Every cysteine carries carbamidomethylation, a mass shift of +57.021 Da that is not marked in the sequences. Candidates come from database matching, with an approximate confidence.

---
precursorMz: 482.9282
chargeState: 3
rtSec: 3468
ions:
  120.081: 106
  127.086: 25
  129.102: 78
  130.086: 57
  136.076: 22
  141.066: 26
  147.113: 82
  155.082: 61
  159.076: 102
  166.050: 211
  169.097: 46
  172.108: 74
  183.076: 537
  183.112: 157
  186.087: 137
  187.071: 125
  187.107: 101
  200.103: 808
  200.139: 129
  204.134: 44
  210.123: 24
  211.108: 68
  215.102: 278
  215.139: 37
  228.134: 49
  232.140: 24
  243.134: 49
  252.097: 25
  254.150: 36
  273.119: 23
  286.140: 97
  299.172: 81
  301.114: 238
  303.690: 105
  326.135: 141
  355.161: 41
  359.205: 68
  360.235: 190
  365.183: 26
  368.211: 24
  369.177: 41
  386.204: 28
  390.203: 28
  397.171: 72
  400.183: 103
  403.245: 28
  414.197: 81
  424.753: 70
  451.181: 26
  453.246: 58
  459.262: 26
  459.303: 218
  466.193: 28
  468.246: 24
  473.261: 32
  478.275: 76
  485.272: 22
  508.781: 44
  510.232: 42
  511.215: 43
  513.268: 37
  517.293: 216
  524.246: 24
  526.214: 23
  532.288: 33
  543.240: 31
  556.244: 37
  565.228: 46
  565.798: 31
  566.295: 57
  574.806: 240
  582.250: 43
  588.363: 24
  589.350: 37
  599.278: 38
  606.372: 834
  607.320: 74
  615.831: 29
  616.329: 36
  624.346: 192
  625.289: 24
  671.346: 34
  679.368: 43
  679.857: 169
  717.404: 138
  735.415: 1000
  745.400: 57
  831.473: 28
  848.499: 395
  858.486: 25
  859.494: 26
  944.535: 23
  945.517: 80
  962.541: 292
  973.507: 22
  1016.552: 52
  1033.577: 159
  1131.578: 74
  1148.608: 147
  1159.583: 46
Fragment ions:
735.415	y6
606.372	y5
200.103	b2
183.076	b2-NH3
848.499	y7
962.541	y8
215.102	int. VD
574.806	y10²⁺
301.114	int. DAN
459.303	y4
517.293	y9²⁺
624.346	y11²⁺
360.235	y3
679.857	y12-NH3²⁺
1033.577	y9
1148.608	y10
717.404	y6-H2O
186.087	int. AN
200.139	int. QV-CO
187.071	int. DA
120.081	imm. F
303.690	y5²⁺
400.183	int. VDAN
159.076	int. DA-CO
187.107	y2-NH3
286.140	int. VDA
147.113	y1
299.172	b3
414.197	b4
945.517	y8-NH3
129.102	y1-H2O
1131.578	y10-NH3
172.108	a2
397.171	b4-NH3
424.753	y7²⁺
359.205	y6-H2O²⁺
130.086	y1-NH3
566.295	y10-NH3²⁺
1016.552	y9-NH3
243.134	int. LE
228.134	int. QV
204.134	y2
508.781	y9-NH3²⁺
582.250	b6-NH3
679.368	y12-H2O²⁺
599.278	b6
589.350	y5-NH3
215.139	int. LE-CO
616.329	y11-NH3²⁺+i
532.288	int. EFVR
473.261	y8-NH3²⁺
565.798	y10-H2O²⁺
615.831	y11-NH3²⁺
403.245	int. FVR
390.203	int. LEF
386.204	a4
831.473	y7-NH3
368.211	y6²⁺
944.535	y8-H2O
Proposed sequence: AQVDANLEFVRGK [confident]
Modified residues: none | Chemical formula: C63H103N19O20 | Error: +0.1 ppm | Bond coverage: 11 of 12

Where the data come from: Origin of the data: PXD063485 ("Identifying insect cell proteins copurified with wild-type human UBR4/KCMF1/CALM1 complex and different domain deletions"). Origin (species): Trichoplusia ni. The digest was prepared with trypsin. Fragmentation by HCD; spectra measured on Orbitrap Exploris 480.